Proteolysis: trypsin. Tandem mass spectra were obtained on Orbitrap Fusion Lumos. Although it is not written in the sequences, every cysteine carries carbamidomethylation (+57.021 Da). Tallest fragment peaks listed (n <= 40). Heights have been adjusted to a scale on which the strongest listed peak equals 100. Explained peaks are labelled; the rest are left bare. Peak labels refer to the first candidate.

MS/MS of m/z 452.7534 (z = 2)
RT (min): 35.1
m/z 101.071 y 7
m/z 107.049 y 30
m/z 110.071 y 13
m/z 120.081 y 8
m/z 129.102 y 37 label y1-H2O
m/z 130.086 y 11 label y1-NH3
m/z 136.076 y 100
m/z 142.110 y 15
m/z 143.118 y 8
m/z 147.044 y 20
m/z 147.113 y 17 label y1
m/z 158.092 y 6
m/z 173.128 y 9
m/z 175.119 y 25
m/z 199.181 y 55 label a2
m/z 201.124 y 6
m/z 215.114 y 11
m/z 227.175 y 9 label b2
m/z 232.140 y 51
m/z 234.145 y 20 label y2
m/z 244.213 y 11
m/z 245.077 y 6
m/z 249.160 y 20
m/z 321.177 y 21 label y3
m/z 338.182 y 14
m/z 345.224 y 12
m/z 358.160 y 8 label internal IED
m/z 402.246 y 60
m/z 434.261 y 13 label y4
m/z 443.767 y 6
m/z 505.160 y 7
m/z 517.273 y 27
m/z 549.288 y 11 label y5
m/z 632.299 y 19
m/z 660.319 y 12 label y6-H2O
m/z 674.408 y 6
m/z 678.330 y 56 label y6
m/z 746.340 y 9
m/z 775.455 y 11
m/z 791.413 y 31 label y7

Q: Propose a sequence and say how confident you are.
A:
1) IIEDISSK, probability 99%

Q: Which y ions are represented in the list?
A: y1, y2, y3, y4, y5, y6 and y7.